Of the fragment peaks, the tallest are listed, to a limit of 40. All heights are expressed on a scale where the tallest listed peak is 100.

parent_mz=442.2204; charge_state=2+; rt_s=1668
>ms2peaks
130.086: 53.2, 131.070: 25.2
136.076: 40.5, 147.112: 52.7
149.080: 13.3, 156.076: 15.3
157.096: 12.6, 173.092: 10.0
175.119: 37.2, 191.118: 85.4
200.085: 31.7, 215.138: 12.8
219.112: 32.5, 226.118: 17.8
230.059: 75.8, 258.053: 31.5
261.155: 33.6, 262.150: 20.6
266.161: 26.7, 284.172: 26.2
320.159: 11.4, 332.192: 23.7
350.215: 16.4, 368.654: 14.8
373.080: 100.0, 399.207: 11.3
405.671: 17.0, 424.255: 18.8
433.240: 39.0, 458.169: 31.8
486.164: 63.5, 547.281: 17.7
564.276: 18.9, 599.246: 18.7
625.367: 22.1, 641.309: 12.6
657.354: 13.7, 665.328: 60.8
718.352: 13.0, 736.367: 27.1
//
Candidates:
1) FATMTANK	99%
Modified residues: none
Formula: C38H62N10O12S
Mass error: -0.8 ppm
Backbone bonds with an ion: 7 of 7
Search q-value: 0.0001
Protein match: E3 SUMO-protein ligase RanBP2 (Ranbp2, Q9ERU9)
Residues: 1403-1410
Observed mass: 882.426 Da
Stretches of unproven order: none
Annotation: 130.086 is y1-NH3, 147.112 is y1, 191.118 is a2, 219.112 is b2, 261.155 is y2, 320.159 is b3, 332.192 is y3, 433.240 is y4, 564.276 is y5, 665.328 is y6, 718.352 is y7-H2O, 736.367 is y7

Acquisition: The sample was sourced from Mus musculus. The sample: strain: AML12; material: hepatocyte cell line cells; genotype: doxycycline-inducible Uhrf2-BioID; treatment: doxycycline + MG-132; dose: doxycycline 10 ug/ml, MG-132 5 uM; medium: DMEM, 10% FBS, 1% penicillin/streptomycin, 50 uM biotin; extract: streptavidin pull-down of biotinylated proteins. The digest was prepared with trypsin. MS instrument: Q Exactive HF.